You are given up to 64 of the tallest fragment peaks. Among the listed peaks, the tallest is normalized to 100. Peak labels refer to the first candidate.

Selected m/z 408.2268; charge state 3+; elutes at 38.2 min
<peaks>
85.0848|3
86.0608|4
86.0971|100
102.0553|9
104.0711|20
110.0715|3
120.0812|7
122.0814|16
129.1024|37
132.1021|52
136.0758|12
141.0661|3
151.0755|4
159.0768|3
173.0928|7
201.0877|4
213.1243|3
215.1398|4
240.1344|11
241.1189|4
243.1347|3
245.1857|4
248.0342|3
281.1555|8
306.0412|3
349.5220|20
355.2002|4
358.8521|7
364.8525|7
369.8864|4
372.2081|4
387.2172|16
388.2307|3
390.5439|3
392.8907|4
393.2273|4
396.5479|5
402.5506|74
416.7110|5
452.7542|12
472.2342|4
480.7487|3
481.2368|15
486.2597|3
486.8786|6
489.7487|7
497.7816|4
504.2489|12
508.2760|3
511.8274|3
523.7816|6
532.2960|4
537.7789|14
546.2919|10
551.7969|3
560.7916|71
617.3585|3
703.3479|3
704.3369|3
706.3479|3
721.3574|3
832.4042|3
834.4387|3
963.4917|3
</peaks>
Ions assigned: 86.0971: immonium L/I; 102.0553: immonium E; 132.1021: y1; 136.0758: immonium Y; 215.1398: int(EL-CO); 240.1344: b2-H2O; 241.1189: b2-NH3; 243.1347: int(EL); 245.1857: y2; 402.5506: prec-NH3³⁺; 416.7110: b7-NH3²⁺; 480.7487: b8-H2O²⁺; 481.2368: b8-NH3²⁺; 486.2597: int(DKEL); 489.7487: b8²⁺; 537.7789: b9-NH3²⁺; 546.2919: b9²⁺; 617.3585: y5; 703.3479: b6-H2O; 721.3574: b6
Proposed peptide: KEKGYDKELL
Confidence: probable
Modified residues: none | Elemental formula: C55H91N13O18 | Monoisotopic mass: 1221.6605 Da | Precursor mass error: -1.6 ppm | Backbone bonds with an ion: 4 of 9 | Source protein: 5'-nucleotidase domain-containing protein 1 (NT5DC1, Q5TFE4) | Protein's organism: Homo sapiens | Precursor neutral mass: 1221.659 Da | Residues the ladder does not order: K1-Y5, K7-E8

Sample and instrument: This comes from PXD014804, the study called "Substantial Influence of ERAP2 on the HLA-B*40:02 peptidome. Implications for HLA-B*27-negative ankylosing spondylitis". The sample material stems from Homo sapiens. Experimental condition: strain: HMy2.C1R transfected with HLA-B*40:02; material: B lymphoblastoid cells; extract: HLA class I-bound peptides (W6/32 immunoaffinity, acid elution). Protease digestion: not performed. Fragmentation by HCD; spectra measured on Q Exactive.